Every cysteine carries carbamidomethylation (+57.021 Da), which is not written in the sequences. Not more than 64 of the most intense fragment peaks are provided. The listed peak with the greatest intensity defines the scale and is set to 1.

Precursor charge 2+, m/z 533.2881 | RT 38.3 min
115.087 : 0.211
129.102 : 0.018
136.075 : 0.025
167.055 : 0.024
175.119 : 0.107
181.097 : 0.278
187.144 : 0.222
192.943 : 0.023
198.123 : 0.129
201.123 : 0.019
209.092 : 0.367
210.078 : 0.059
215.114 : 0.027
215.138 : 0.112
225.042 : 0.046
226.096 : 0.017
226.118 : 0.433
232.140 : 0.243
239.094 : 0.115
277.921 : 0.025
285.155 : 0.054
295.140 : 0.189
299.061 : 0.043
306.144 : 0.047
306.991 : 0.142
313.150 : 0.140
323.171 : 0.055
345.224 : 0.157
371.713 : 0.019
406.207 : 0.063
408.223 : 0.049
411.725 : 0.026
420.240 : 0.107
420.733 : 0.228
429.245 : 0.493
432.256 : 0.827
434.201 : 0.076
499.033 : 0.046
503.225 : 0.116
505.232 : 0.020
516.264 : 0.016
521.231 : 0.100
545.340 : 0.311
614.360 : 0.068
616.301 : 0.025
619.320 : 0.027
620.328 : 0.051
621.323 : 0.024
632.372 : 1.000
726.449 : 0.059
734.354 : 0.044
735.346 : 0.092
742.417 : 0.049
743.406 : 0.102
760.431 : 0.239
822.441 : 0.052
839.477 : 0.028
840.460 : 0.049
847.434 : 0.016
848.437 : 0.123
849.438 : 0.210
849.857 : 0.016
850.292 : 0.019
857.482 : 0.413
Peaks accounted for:
632.372 → y6
432.256 → y4
429.245 → y8++
226.118 → internal-PQ
857.482 → y8
209.092 → b2
545.340 → y5
181.097 → a2
232.140 → y2
760.431 → y7
420.733 → y8-NH3++
295.140 → internal-PQS-H2O
345.224 → y3
313.150 → internal-PQS
198.123 → internal-PQ-CO
503.225 → b5-H2O
175.119 → y1
420.240 → y8-H2O++
743.406 → y7-NH3
521.231 → b5
434.201 → b4
614.360 → y6-H2O
406.207 → a4
323.171 → internal-PPQ
742.417 → y7-H2O
840.460 → y8-NH3
306.144 → b3
839.477 → y8-H2O
215.114 → y2-NH3
371.713 → y7-H2O++
201.123 → internal-SL
Peptide: (pyro)-QPPQSLSLGR
Posterior probability: 99%
Modifications: cyclisation to pyroglutamate on the N-terminus | Calculated monoisotopic mass: 1064.5615 Da | Precursor mass error: +0.2 ppm | Matched intensity: 76% | Protein match: Protein Daple (CCDC88C, Q9P219)

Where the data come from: Material from Homo sapiens was analysed. The spectra were recorded with HCD fragmentation.